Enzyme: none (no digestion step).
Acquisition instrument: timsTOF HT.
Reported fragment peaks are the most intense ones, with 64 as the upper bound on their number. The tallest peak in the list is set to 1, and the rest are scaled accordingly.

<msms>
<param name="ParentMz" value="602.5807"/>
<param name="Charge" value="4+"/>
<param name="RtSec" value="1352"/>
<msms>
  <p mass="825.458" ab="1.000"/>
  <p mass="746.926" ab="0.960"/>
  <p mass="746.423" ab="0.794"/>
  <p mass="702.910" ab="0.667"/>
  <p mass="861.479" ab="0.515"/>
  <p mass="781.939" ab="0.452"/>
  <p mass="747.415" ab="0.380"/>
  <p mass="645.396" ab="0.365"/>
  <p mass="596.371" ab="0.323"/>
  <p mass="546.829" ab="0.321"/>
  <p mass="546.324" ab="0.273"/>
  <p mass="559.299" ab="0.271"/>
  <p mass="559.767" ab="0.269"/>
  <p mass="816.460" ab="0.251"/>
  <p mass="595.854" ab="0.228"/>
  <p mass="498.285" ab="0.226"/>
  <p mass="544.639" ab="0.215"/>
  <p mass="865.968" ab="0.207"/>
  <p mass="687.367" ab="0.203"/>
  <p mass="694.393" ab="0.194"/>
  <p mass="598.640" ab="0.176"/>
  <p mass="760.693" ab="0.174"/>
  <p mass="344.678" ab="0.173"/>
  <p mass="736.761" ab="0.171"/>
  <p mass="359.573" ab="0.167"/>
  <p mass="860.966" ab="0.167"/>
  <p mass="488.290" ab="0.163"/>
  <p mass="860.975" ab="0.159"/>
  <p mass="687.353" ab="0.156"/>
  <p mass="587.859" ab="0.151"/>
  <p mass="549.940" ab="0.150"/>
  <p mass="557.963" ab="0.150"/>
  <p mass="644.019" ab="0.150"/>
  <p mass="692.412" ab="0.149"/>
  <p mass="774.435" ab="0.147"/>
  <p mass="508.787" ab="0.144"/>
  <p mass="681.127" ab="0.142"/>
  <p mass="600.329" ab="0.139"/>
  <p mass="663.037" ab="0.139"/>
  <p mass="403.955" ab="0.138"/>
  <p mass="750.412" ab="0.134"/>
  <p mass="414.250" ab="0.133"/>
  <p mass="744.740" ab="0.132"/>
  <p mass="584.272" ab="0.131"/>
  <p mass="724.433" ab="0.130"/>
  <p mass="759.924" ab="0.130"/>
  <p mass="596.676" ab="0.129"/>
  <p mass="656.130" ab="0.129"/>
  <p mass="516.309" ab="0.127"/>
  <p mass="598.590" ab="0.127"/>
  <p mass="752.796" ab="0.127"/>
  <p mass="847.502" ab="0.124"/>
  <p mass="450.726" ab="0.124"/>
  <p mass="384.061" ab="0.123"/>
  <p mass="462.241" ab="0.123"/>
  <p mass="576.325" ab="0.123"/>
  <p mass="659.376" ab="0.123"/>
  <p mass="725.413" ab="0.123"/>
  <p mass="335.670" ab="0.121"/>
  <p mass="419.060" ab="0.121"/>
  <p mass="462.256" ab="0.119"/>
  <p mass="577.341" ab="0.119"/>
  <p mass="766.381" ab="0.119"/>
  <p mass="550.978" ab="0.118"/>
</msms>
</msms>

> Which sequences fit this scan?
SARFPQASASDVVVVHGRRTPIG
ID confidence: 99%

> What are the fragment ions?
y10++	546.324
y11++	595.854
y12++	645.396
y13++	702.910
y14++	746.423
y15++	781.939
y16++	825.458
y17++	860.975
y21+++	750.412
b4	462.241
b5	559.299
b6	687.353
b11++	559.767
y13-NH3++	694.393
y16-H2O++	816.460
b6-NH3++	335.670
y10++ isotope	546.829
y14++ isotope	746.926